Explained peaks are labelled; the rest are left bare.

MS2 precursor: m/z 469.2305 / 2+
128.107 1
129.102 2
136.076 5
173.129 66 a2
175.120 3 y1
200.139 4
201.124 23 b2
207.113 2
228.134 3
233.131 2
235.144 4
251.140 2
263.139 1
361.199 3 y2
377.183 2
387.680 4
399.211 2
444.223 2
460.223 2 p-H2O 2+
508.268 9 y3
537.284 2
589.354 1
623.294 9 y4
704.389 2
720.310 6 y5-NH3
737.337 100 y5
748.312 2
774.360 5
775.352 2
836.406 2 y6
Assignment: TVNDFWR
Confidence: 99%
Chemical formula: C43H60N12O12; Calculated monoisotopic mass: 936.4454 Da; Bonds covered: 6 of 6; Observed mass: 936.446 Da

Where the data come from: Sample species: Homo sapiens. Peptides were fragmented with HCD.